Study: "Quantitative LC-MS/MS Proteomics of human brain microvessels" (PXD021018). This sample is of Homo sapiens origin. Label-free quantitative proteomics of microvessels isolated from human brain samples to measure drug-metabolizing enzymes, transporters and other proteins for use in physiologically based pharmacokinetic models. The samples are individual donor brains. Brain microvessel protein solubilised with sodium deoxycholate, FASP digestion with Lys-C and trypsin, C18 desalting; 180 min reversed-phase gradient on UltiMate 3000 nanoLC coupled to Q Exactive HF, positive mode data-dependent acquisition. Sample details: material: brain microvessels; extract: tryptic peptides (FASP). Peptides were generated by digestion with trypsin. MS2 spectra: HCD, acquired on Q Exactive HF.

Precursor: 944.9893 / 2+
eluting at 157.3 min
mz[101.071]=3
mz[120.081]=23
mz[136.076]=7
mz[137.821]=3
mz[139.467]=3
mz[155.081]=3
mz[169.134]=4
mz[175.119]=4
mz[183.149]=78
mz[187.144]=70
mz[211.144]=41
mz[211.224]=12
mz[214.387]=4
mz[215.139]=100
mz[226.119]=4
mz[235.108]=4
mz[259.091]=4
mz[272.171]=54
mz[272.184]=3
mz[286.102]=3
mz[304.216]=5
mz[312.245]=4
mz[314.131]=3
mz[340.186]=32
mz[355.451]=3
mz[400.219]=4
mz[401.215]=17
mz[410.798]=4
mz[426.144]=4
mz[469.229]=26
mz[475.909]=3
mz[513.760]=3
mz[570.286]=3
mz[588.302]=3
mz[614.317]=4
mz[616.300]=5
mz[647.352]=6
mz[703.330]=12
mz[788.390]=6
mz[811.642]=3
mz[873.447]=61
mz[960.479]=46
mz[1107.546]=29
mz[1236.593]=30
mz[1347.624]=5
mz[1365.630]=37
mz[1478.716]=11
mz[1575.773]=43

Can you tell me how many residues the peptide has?
16 amino acid residues.

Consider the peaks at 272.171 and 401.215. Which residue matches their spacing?
Spacing 129.044 -> glutamate (E), residue mass 129.043.

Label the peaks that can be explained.
immonium F	120.081
y1	175.119
int PI-CO	183.149
a2	187.144
int PI	211.144
b2	215.139
int FS	235.108
int EE	259.091
y2	272.171
int PIE	340.186
y3	401.215
int PIEE	469.229
int PIEEF	616.300
y5	647.352
int PIEEFS	703.330
y13++	788.390
y7	873.447
y8	960.479
y9	1107.546
y10	1236.593
y11-H2O	1347.624
y11	1365.630
y12	1478.716
y13	1575.773

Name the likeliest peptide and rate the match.
TLVPIEEFSPEFVEPR
Probability correct: 99%

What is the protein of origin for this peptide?
Laminin subunit alpha-5 (LAMA5, O15230), residues 1188 to 1203.

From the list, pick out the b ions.
b2.

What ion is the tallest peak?
m/z 215.139 corresponds to b2, i.e. the first 2 residues (TL), charge 1+.